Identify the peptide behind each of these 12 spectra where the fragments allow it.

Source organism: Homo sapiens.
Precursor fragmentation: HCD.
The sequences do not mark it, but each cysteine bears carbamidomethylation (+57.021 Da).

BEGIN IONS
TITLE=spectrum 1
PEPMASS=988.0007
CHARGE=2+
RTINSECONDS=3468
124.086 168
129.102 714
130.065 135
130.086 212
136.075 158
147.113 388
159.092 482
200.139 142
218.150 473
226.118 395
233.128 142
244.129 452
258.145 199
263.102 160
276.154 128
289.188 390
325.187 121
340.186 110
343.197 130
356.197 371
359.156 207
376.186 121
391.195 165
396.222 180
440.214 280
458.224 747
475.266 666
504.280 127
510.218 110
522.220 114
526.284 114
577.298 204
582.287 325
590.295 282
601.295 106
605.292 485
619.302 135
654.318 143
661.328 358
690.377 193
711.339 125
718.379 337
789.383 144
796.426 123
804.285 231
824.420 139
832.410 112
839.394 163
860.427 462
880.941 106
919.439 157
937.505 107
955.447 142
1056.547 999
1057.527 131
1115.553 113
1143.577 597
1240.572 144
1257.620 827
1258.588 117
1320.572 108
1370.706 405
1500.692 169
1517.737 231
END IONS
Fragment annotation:
129.102	y1-H2O+
130.086	y1-NH3+
147.113	y1+
159.092	imm. W
200.139	y2-H2O+
218.150	y2+
244.129	internal-DK
263.102	internal-N(+0.98)F
289.188	y3+
325.187	b3-H2O+
343.197	b3+
359.156	internal-DKN(+0.98)
376.186	internal-N(+0.98)FI
391.195	internal-KN(+0.98)F
396.222	internal-PVAQ
440.214	b4-H2O+
458.224	b4+
475.266	y4+
504.280	internal-KN(+0.98)FI
577.298	a5+
582.287	internal-PVAQAD
590.295	y5+
605.292	b5+
661.328	y6+
690.377	a6+
718.379	b6+
789.383	y7+
832.410	b7+
860.427	y8+
880.941	y16++
1056.547	y10+
1143.577	y11+
1257.620	y12+
1370.706	y13+
Best candidate: VDKN(+0.98)FINSPVAQADWAAK [0.99]
Modifications: deamidation on N4 | Precursor error: +1.1 ppm | Backbone bonds with an ion: 15 of 17 | From protein: Myosin-11 (MYH11, P35749) | Observed mass: 1973.987 Da

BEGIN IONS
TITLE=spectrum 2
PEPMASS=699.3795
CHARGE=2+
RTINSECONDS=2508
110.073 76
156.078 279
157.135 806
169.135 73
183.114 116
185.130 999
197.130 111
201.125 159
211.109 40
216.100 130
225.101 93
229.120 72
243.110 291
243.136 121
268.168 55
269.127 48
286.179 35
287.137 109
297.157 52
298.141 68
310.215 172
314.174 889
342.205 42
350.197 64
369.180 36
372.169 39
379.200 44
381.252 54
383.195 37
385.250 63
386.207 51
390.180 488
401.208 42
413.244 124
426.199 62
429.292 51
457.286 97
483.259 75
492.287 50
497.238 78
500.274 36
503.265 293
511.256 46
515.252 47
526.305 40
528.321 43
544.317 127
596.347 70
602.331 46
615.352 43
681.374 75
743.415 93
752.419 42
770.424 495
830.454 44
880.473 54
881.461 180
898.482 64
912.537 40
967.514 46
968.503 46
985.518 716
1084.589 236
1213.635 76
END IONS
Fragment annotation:
110.073	imm. H
156.078	y1+
157.135	a2+
169.135	internal-PV-CO
185.130	b2+
197.130	internal-PV
201.125	internal-EV-CO
211.109	internal-EV-H2O
216.100	internal-SQ
225.101	y2-H2O+
229.120	internal-EV
243.110	y2+
243.136	internal-LE
268.168	internal-APV
269.127	internal-SQA-H2O
286.179	a3+
287.137	internal-SQA
297.157	internal-QAP
310.215	internal-PVI
314.174	b3+
342.205	internal-LEV
350.197	y6++
372.169	y3-H2O+
381.252	internal-APVI
385.250	a4+
386.207	internal-VSQA
390.180	y3+
413.244	b4+
457.286	internal-PVIF
500.274	b5+
503.265	y4+
544.317	internal-PVIFS
602.331	y5+
681.374	y6-H2O+
752.419	y7-H2O+
770.424	y7+
880.473	y8-H2O+
881.461	y8-NH3+
898.482	y8+
967.514	y9-H2O+
985.518	y9+
1084.589	y10+
1213.635	y11+
Best candidate: ALEVSQAPVIFSH [0.99]
Modifications: none | Precursor error: +6.7 ppm | Backbone bonds with an ion: 11 of 12 | From protein: Dipeptidase 2 (DPEP2, Q9H4A9) | Observed mass: 1396.744 Da

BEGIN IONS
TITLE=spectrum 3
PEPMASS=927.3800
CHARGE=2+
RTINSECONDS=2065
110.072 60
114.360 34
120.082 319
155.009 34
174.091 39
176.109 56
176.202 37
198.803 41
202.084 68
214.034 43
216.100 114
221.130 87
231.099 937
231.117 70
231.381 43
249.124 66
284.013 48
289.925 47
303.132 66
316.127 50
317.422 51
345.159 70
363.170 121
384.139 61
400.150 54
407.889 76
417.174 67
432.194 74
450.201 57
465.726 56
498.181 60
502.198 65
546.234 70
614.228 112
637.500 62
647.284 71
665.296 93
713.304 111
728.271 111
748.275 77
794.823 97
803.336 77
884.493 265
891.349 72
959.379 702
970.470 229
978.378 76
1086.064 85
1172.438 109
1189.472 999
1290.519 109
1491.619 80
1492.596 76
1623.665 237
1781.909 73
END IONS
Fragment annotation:
110.072	imm. H
120.082	imm. F
174.091	internal-NS-CO
202.084	internal-NS
216.100	internal-TN
221.130	a2+
231.099	y2+
231.117	b2-H2O+
249.124	b2+
303.132	internal-TNS
316.127	internal-NSN
345.159	b3-H2O+
363.170	b3+
384.139	internal-HMD
417.174	internal-TNSN
432.194	b4-H2O+
450.201	b4+
498.181	internal-NHMD
546.234	b5-H2O+
614.228	y5+
647.284	b6-H2O+
665.296	b6+
713.304	internal-PNSYNH
728.271	y6+
794.823	y14-NH3++
803.336	b14-H2O++
891.349	y7+
978.378	y8+
1172.438	y10-NH3+
1189.472	y10+
1290.519	y11+
1491.619	b13-NH3+
1623.665	b14+
Best candidate: FTNSNTPNSYNHMDPD [0.99]
Modifications: none | Precursor error: +7.1 ppm | Backbone bonds with an ion: 10 of 15 | From protein: Torsin-1A-interacting protein 1 (TOR1AIP1, Q5JTV8) | Observed mass: 1852.745 Da

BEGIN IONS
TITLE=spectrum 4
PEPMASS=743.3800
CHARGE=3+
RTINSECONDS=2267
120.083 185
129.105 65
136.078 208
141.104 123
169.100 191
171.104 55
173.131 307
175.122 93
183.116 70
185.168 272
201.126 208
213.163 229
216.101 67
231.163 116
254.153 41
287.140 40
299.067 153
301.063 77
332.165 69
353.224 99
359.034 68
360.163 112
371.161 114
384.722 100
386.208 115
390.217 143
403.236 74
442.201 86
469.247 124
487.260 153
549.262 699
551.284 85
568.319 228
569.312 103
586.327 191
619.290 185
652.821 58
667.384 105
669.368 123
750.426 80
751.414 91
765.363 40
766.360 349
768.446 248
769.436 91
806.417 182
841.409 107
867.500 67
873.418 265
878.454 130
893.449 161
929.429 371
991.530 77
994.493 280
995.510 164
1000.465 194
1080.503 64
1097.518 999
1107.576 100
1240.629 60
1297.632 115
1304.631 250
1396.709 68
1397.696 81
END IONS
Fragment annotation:
120.083	imm. F
136.078	imm. Y
175.122	y1+
287.140	internal-TNA
332.165	internal-PAY
386.208	internal-VTNA
390.217	y3+
549.262	y9++
619.290	y5+
766.360	y6+
929.429	y7+
1000.465	y8+
1097.518	y9+
1297.632	y11+
Best candidate: (+42.01)-GHPVTNAVITVPAYFNDSQR [0.90]
Modifications: acetylation on the N-terminus | Precursor error: +7.2 ppm | Backbone bonds with an ion: 8 of 19 | From protein: Heat shock 70 kDa protein 1-like (HSPA1L, P34931) | Observed mass: 2227.118 Da

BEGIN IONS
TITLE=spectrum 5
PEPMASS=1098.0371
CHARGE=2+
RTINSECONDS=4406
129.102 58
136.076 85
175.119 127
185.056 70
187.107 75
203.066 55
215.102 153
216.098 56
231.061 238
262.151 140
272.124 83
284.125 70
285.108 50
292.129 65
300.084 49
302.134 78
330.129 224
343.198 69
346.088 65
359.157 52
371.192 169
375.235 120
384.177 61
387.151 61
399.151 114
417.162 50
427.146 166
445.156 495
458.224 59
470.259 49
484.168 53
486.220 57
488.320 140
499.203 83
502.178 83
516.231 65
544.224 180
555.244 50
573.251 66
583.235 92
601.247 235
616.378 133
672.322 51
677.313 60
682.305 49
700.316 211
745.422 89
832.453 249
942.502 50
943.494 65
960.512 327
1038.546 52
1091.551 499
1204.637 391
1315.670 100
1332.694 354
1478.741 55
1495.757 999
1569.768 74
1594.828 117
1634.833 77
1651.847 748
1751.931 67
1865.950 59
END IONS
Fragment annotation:
136.076	imm. Y
175.119	y1+
187.107	internal-DV-CO
203.066	a2+
215.102	internal-DV
216.098	internal-QS
231.061	b2+
262.151	y2+
272.124	internal-DVG
292.129	internal-YQ
302.134	a3+
330.129	b3+
371.192	internal-EQL
375.235	y3+
417.162	a4+
427.146	b4-H2O+
445.156	b4+
458.224	internal-SEQL
488.320	y4+
516.231	a5+
544.224	b5+
573.251	a6+
583.235	b6-H2O+
601.247	b6+
616.378	y5+
672.322	a7+
682.305	b7-H2O+
700.316	b7+
745.422	y6+
832.453	y7+
942.502	y8-H2O+
943.494	y8-NH3+
960.512	y8+
1091.551	y9+
1204.637	y10+
1315.670	y11-NH3+
1332.694	y11+
1478.741	y12-NH3+
1495.757	y12+
1594.828	y13+
1634.833	y14-NH3+
1651.847	y14+
1865.950	y16+
Best candidate: N(+0.98)DVDVGVYQLMQSEQLLSR [0.99]
Modifications: deamidation on N1 | Precursor error: +0.9 ppm | Backbone bonds with an ion: 17 of 18 | From protein: Charged multivesicular body protein 7 (CHMP7, Q8WUX9) | Observed mass: 2194.060 Da

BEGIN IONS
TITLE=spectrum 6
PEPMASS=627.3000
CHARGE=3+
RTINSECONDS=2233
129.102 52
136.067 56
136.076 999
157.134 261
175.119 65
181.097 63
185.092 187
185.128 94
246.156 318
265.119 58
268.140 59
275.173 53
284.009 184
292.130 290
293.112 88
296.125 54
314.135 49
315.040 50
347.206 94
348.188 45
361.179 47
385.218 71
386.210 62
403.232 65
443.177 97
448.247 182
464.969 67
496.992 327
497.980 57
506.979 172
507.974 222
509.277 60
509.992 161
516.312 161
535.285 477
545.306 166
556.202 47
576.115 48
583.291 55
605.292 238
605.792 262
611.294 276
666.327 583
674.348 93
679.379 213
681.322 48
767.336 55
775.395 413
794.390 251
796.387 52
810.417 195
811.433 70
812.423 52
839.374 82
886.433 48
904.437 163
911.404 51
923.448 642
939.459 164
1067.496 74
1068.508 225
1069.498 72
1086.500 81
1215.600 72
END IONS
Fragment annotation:
136.076	imm. Y
175.119	y1+
185.092	internal-PS
246.156	y2+
265.119	internal-EY-CO
268.140	y5++
292.130	internal-YQ
293.112	internal-EY
347.206	y3+
448.247	y4+
509.277	b5+
535.285	y5+
666.327	y6+
681.322	b7+
794.390	b8+
923.448	b9+
1068.508	b10-H2O+
1069.498	b10-NH3+
1086.500	b10+
Best candidate: VPPSQGDLEYQMSTTAR [0.99]
Modifications: none | Precursor error: -0.0 ppm | Backbone bonds with an ion: 11 of 16 | From protein: Junction plakoglobin (JUP, P14923) | Observed mass: 1878.878 Da

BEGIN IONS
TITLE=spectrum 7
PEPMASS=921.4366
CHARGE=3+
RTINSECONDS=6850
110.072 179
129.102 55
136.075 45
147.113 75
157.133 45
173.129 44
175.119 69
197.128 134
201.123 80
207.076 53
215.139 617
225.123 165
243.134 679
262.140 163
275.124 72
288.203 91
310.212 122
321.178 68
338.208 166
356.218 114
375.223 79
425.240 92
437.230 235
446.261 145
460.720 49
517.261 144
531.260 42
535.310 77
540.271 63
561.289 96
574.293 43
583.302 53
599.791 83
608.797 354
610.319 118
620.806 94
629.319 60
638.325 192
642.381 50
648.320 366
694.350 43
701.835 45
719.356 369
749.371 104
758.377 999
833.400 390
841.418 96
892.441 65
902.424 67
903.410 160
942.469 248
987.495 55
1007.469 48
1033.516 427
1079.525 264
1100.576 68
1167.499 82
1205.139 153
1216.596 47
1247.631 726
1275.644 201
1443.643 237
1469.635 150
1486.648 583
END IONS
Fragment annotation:
129.102	y1-H2O+
136.075	imm. Y
147.113	y1+
262.140	y2+
338.208	internal-ELI-H2O
356.218	internal-ELI
375.223	y3+
446.261	y4+
460.720	y9++
517.261	y10++
561.289	y5+
629.319	y12-H2O++
638.325	y12++
648.320	y6+
719.356	y7+
833.400	y8+
902.424	y9-H2O+
903.410	y9-NH3+
1033.516	y10+
1275.644	y12+
Best candidate: N(+0.98)TFYSNEEIFLQELISNASDALDK [0.50]; else NTFYSN(+0.98)EEIFLQELISNASDALDK [0.25]; else NTFYSNEEIFLQ(+0.98)ELISNASDALDK [0.10]
Positional isomers that this scan does not fully resolve.
From protein: Putative heat shock protein HSP 90-beta-3 (HSP90AB3P, Q58FF7) | Observed mass: 2761.288 Da

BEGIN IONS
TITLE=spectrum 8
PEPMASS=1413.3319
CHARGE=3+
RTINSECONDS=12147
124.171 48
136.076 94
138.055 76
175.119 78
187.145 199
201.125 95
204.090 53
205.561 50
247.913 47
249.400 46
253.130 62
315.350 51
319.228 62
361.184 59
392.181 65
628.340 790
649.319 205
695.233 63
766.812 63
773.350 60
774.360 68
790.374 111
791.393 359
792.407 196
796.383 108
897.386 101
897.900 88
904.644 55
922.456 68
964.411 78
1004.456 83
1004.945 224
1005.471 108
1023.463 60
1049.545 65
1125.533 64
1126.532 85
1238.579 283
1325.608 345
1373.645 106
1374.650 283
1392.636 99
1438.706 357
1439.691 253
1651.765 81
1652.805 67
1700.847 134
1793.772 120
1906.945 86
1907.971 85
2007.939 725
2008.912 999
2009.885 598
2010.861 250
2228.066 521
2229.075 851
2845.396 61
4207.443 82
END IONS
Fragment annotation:
136.076	imm. Y
175.119	y1+
361.184	y3+
392.181	internal-DLY
628.340	y6+
791.393	y7+
922.456	y8+
964.411	b8-H2O+
1005.471	y9-H2O+
1238.579	y12+
1325.608	y13+
1438.706	y14+
2228.066	y21+
2229.075	y21+ isotope
Best candidate: (+42.01)-ETTYNSIMKCDIDIRKDLYANNVLSGGTTMYPGIADR [0.90]
Modifications: acetylation on the N-terminus | Precursor error: -9.2 ppm | Backbone bonds with an ion: 9 of 36 | Observed mass: 4236.974 Da

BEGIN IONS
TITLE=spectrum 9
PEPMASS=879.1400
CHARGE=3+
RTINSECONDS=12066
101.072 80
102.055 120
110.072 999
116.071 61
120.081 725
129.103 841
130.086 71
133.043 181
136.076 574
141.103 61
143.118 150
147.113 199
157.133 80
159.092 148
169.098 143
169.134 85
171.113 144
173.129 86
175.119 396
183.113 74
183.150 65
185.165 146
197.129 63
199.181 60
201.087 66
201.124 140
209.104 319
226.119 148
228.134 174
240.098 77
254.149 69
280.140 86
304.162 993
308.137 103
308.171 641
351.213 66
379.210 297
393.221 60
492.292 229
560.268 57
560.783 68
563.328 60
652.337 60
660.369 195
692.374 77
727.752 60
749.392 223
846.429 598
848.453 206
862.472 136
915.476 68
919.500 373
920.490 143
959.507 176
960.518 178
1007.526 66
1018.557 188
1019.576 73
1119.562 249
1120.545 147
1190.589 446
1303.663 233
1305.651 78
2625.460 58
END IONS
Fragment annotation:
101.072	imm. Q
102.055	imm. E
110.072	imm. H
133.043	imm. C(cam)
175.119	y1+
228.134	internal-GLG
280.140	internal-AHA
304.162	y2+
308.171	internal-VAH
379.210	internal-VAHA
393.221	internal-AHAL
560.268	y9++
652.337	y11++
660.369	y5+
692.374	b7+
846.429	y7+
915.476	y17++
959.507	y8+
960.518	y8+ isotope
1007.526	y19++
1119.562	y9+
1190.589	y10+
1303.663	y11+
Best candidate: GQKVAHALAEGLGVIACIGEKLDER as its M+1 isotope [0.90]
Modifications: only the fixed ones | Backbone bonds with an ion: 11 of 24 | From protein: Triosephosphate isomerase (TPI1, P60174) | Observed mass: 2634.398 Da (M+1 peak)

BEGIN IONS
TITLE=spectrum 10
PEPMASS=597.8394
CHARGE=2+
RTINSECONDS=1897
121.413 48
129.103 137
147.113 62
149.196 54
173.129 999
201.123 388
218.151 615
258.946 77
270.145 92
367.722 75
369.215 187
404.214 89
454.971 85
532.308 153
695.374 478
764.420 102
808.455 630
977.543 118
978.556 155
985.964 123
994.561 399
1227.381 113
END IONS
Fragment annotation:
129.103	y1-H2O+
147.113	y1+
173.129	a2+
201.123	b2+
218.151	y2+
270.145	b3-H2O+
369.215	b4-H2O+
404.214	y4+
532.308	y5+
695.374	y6+
808.455	y7+
977.543	b9+
994.561	y9+
Best candidate: SLSVLYKGEAK [0.99]
Modifications: none | Precursor error: -1.1 ppm | Backbone bonds with an ion: 7 of 10 | From protein: Synaptobrevin homolog YKT6 (YKT6, O15498) | Observed mass: 1193.664 Da

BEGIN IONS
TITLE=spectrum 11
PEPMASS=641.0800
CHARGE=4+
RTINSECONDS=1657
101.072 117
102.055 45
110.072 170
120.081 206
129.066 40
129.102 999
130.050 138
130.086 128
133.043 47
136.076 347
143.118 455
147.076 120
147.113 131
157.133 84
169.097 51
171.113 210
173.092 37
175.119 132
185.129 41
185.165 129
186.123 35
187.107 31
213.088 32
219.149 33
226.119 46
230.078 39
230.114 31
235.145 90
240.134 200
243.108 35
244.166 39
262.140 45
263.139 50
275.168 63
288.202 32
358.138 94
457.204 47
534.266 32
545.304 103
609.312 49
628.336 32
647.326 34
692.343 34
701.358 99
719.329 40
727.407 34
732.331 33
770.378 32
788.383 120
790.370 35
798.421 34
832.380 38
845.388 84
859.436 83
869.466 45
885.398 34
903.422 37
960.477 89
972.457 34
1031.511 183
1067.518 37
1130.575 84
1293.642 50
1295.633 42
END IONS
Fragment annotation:
101.072	imm. Q
129.102	y1-H2O+
130.086	y1-NH3+
136.076	imm. Y
147.113	y1+
262.140	y2+
647.326	y12++
701.358	y6+
770.378	y7-H2O+
788.383	y7+
960.477	y9+
1031.511	y10+
1130.575	y11+
1293.642	y12+
Best candidate: LQRSRAVDN(+0.98)QVYVATASPARDDK [0.35]; else LQ(+0.98)RSRAVDNQVYVATASPARDDK [0.25]; else LQRSRAVDNQ(+0.98)VYVATASPARDDK [0.20]; else LQRSRAVDNQVYVATASPARDDK as its M+1 isotope [0.05]
From protein: Omega-amidase NIT2 (NIT2, Q9NQR4) | Observed mass: 2560.291 Da

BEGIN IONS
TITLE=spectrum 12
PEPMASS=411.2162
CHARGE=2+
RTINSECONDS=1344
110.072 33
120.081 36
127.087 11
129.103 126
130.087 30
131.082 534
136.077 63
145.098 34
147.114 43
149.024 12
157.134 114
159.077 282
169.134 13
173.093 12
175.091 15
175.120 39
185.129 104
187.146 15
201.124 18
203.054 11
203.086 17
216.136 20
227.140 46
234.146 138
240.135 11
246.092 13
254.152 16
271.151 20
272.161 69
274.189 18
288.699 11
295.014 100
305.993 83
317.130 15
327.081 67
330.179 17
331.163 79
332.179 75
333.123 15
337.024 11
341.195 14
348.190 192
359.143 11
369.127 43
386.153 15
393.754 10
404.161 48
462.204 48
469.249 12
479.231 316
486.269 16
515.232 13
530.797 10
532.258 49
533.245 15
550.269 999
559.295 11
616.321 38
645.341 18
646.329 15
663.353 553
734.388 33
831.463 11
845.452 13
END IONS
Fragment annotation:
129.103	y1-H2O+
130.087	y1-NH3+
131.082	a2+
147.114	y1+
157.134	internal-AI-CO
159.077	b2+
175.091	internal-AM-CO
185.129	internal-AI
203.086	internal-AM
216.136	y2-H2O+
234.146	y2+
246.092	internal-MN
254.152	b3-H2O+
272.161	b3+
317.130	internal-AMN
330.179	y3-H2O+
331.163	y3-NH3+
332.179	y6++
333.123	internal-MNS
348.190	y3+
404.161	internal-AMNS
462.204	y4-NH3+
479.231	y4+
532.258	y5-H2O+
533.245	y5-NH3+
550.269	y5+
645.341	y6-H2O+
646.329	y6-NH3+
663.353	y6+
734.388	y7+
Best candidate: SAIAMNSK [0.99]
Modifications: none | Precursor error: +8.0 ppm | Backbone bonds with an ion: 7 of 7 | From protein: Ataxin-2-like protein (ATXN2L, Q8WWM7) | Observed mass: 820.418 Da